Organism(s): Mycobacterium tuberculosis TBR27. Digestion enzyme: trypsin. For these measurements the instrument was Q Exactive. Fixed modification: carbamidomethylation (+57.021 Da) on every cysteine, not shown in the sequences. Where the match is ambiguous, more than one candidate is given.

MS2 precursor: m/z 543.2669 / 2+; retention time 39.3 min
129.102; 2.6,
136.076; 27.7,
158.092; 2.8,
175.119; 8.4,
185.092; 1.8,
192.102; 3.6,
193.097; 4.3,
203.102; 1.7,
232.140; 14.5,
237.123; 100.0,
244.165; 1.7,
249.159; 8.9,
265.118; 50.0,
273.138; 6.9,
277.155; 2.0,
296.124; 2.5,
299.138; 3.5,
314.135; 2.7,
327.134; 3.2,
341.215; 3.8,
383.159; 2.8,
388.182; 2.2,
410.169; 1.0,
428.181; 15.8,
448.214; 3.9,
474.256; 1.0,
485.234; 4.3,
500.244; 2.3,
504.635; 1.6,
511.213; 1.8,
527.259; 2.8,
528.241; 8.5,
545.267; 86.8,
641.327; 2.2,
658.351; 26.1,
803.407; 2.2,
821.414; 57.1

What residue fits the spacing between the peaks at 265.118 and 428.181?
The residue matching the gap of 163.063 is tyrosine (Y), residue mass 163.063.

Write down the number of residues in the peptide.
It has 9 residues.

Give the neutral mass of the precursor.
1084.519 Da, the result of (m/z minus 1.00728) times 2.

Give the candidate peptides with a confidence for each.
TYYLPSEGR
How sure: 0.99

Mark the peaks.
175.12 (y1), 232.14 (y2), 448.21 (y4), 545.27 (y5), 273.14 (y5++), 658.35 (y6), 821.41 (y7), 265.12 (b2), 428.18 (b3), 158.09 (y1-NH3), 527.26 (y5-H2O), 528.24 (y5-NH3), 641.33 (y6-NH3), 803.41 (y7-H2O), 410.17 (b3-H2O), 237.12 (a2), 185.09 (PS internal), 249.16 (YL-CO internal), 277.16 (YL internal), 296.12 (PSE-H2O internal), 299.14 (YY-CO internal), 314.14 (PSE internal), 327.13 (YY internal), 136.08 (imm Y)

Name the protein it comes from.
Large ribosomal subunit protein bL28B (rpmB2, P9WHA9), residues 37 to 45.

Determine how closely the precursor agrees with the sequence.
A theoretical m/z of 543.2667 puts the error at +0.3 ppm.